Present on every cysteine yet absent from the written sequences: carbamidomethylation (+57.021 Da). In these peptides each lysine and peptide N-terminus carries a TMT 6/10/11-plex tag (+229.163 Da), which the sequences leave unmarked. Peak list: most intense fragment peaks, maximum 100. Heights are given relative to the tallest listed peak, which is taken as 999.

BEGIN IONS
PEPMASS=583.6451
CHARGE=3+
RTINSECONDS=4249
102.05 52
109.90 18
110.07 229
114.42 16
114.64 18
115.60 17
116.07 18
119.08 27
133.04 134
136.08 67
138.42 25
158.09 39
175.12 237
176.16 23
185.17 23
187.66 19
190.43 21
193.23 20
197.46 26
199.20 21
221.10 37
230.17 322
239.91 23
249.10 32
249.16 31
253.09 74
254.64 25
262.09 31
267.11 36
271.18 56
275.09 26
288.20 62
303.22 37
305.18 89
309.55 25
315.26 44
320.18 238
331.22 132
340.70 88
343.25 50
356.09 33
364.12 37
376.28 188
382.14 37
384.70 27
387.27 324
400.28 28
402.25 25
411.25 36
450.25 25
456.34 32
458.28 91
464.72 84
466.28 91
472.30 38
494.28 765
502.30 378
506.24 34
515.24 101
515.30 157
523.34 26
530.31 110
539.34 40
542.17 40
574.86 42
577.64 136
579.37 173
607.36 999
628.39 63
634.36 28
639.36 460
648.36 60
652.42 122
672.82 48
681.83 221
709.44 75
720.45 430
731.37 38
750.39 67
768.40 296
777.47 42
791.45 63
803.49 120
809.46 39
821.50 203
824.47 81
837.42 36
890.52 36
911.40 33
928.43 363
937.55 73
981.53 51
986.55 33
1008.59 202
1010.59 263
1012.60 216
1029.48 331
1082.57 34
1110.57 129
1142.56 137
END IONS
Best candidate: TYILTCEHDVLR (secure, 99%)
Chemical formula: C74[13C]4H126N19[15N]O23S | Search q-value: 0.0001
Peak assignments: 102.05 = Imm-E | 110.07 = Imm-H | 133.04 = Imm-C(cam) | 136.08 = Imm-Y | 158.09 = y1-NH3 | 175.12 = y1 | 230.17 = cleaved tag | 249.10 = int EH-H2O | 253.09 = int HD | 262.09 = int TC | 267.11 = int EH | 271.18 = y2-NH3 | 288.20 = y2 | 303.22 = a1 | 320.18 = y5++ | 331.22 = b1 | 364.12 = int EHD-H2O | 382.14 = int EHD | 384.70 = y6++ | 387.27 = y3 | 464.72 = y7++ | 466.28 = a2 | 494.28 = b2 | 502.30 = y4 | 506.24 = y8-H2O++ | 515.24 = y8++ | 542.17 = int CEHD | 577.64 = parent-H2O+++ | 579.37 = a3 | 607.36 = b3 | 639.36 = y5 | 672.82 = b9-H2O++ | 681.83 = b9++ | 720.45 = b4 | 731.37 = b10++ | 750.39 = y6-H2O | 768.40 = y6 | 803.49 = b5-H2O | 821.50 = b5 | 911.40 = y7-NH3 | 928.43 = y7 | 981.53 = b6 | 1029.48 = y8 | 1082.57 = a7 | 1110.57 = b7 | 1142.56 = y9

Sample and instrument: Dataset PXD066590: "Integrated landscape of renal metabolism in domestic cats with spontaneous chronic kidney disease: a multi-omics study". Sample species: Felis catus. Sample details: material: kidney medulla. The proteins had been digested by trypsin. These spectra were measured on Orbitrap Fusion Lumos.